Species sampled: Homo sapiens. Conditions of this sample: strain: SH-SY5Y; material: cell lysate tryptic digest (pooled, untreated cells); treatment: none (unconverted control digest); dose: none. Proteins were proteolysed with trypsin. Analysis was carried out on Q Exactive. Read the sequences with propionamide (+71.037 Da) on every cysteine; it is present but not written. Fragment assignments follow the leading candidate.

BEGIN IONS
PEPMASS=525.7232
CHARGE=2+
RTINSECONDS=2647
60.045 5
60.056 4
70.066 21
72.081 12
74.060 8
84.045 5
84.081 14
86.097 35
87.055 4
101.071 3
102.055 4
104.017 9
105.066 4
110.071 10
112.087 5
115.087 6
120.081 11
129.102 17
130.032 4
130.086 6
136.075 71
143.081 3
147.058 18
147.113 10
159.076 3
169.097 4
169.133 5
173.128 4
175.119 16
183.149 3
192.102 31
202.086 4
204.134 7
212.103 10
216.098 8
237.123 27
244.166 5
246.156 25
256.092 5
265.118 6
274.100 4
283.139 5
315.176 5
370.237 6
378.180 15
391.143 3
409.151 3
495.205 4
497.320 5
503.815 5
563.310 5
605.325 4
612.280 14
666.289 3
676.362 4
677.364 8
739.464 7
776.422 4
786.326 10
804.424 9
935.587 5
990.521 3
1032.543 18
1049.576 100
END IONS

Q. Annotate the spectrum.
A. 60.045 immonium S | 74.060 immonium T | 84.081 immonium K-17 | 120.081 immonium F | 129.102 y1-18 | 130.086 y1-17 | 136.075 immonium Y | 147.113 y1 | 204.134 y2 | 237.123 a2 | 265.118 b2 | 378.180 y3 | 391.143 internal CSF-18 | 409.151 internal CSF | 612.280 y5 | 786.326 y6

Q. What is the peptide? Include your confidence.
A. YTCSFCGK, almost certain, 99%